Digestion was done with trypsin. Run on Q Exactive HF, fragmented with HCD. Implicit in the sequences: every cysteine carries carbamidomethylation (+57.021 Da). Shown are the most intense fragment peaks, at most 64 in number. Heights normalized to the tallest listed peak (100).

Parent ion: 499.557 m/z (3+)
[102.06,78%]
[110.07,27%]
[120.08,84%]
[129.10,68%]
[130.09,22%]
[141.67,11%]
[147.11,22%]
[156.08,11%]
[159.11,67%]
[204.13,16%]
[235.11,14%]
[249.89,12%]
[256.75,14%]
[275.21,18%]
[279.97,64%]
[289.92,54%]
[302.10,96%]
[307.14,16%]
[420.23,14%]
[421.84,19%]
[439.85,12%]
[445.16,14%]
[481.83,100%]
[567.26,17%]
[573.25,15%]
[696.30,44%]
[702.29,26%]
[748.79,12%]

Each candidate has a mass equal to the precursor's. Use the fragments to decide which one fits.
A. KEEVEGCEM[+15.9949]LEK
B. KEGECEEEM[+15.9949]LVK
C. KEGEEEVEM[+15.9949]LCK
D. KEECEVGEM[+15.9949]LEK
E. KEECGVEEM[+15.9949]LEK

Answer: C (KEGEEEVEM[+15.9949]LCK).

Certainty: 99%
Fragment matches: E immonium = 102.06 | y1-H2O = 129.10 | y1-NH3 = 130.09 | y1 = 147.11 | y2 = 307.14 | y3 = 420.23 | y4 = 567.26 | b5 = 573.25 | y5 = 696.30 | b6 = 702.29